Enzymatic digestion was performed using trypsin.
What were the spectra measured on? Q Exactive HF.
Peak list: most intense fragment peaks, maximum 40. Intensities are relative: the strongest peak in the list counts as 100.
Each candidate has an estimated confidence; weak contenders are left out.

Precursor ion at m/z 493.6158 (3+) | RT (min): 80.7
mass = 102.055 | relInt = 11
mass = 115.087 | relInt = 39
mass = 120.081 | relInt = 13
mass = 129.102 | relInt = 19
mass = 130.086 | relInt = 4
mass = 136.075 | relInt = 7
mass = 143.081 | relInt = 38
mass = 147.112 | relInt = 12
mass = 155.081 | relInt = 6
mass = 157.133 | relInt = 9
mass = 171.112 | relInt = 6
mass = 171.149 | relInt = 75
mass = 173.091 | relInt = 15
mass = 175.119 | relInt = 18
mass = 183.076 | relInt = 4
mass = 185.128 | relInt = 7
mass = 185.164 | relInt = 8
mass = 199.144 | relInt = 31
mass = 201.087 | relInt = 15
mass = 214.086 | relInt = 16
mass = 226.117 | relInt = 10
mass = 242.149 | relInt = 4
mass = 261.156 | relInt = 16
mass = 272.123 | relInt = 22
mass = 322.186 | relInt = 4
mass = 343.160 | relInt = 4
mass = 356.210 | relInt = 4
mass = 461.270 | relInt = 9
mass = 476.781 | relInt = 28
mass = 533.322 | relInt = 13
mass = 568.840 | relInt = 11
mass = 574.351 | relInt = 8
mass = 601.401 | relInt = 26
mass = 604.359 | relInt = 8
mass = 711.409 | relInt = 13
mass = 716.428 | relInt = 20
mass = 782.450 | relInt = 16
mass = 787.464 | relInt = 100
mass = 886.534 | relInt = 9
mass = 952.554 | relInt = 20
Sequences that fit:
- AAEAALGLAHITVNK: 0.99
Monoisotopic mass: 1477.8253 Da
Precursor error: +0.2 ppm
Explained intensity: 43%
Measured neutral mass: 1477.826 Da
Fragment annotation: 147.112 = y1 +K, 261.156 = y2 +N, 461.270 = y4 +TV, 574.351 = y5 +I, 711.409 = y6 +H, 356.210 = y6^2, 782.450 = y7 +A, 952.554 = y9 +GL, 476.781 = y9^2, 533.322 = y10^2 +L, 568.840 = y11^2 +A, 604.359 = y12^2 +A, 143.081 = b2 +AA, 272.123 = b3 +E, 343.160 = b4 +A, 129.102 = y1-H2O, 130.086 = y1-NH3, 115.087 = a2, 242.149 = ALG internal, 322.186 = LAH internal, 102.055 = immonium E
Probably co-isolated: VVADSILLR (2+, m/z 493.31): 175.119 = y1, 199.144 = b2, 601.401 = y5, 716.428 = y6, 787.464 = y7, 886.534 = y8